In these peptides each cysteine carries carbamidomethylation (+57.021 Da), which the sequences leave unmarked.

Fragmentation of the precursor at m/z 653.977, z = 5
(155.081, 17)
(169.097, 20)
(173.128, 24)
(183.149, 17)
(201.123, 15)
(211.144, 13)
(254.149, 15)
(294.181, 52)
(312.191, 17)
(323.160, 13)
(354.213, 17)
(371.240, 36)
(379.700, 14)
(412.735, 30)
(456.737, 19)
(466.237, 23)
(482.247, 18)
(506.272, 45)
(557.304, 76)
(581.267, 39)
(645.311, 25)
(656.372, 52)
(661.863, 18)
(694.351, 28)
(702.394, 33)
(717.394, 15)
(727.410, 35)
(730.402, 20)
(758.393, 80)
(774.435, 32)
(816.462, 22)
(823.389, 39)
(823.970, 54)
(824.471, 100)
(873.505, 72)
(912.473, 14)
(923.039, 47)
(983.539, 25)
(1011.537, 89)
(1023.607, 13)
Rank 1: TRSHYIPGVPLTVVVVVRLPNGSPAVGEPVR
Probability correct: 0.99
Mods: none; Chemical formula: C148H245N43O40; Monoisotopic mass: 3264.8459 Da; Intensity explained: 87%; Cleavages seen: 15 of 30; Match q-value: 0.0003; Source protein: Complement C4 (LOC106573398, A0ABM3EVL7); Protein positions: 367-397; Neutral mass: 3264.849 Da; Order not shown by the fragments: T1-H4, P7-G8, P10-T12, V17-S23, G27-E28, P29-R31
Peak identities:
(155.081, 17) int(PG)
(169.097, 20) int(PA)
(173.128, 24) int(TV-CO)
(183.149, 17) int(IP-CO)
(201.123, 15) int(TV)
(211.144, 13) int(IP)
(254.149, 15) int(PGV)
(294.181, 52) int(PLT-H2O)
(312.191, 17) int(PLT)
(323.160, 13) b5++
(354.213, 17) y3-NH3
(371.240, 36) y3
(379.700, 14) b6++
(412.735, 30) y8++
(456.737, 19) b8++
(466.237, 23) none
(482.247, 18) b4
(506.272, 45) b9++
(557.304, 76) y5
(581.267, 39) none
(645.311, 25) b5
(656.372, 52) y6
(661.863, 18) b12++
(694.351, 28) none
(702.394, 33) b13-H2O++
(717.394, 15) none
(727.410, 35) y7
(730.402, 20) a6
(758.393, 80) b6
(774.435, 32) y15++
(816.462, 22) none
(823.389, 39) none
(823.970, 54) y16++
(824.471, 100) y16++ M+1
(873.505, 72) y17++
(912.473, 14) b8
(923.039, 47) y18++
(983.539, 25) a9
(1011.537, 89) b9
(1023.607, 13) none
Likely co-fragmented peptide: AKEQFLVYCEIDSFGR [z=3] - 581.267 is y5, 694.351 is y6, 717.394 is b6, 816.462 is b7, 823.389 is y7

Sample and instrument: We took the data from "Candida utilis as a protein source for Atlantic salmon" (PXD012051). The sample was prepared from Salmo salar. Conditions of this sample: material: blood plasma. Proteins were proteolysed with trypsin. The experiment used Q Exactive as its mass spectrometer.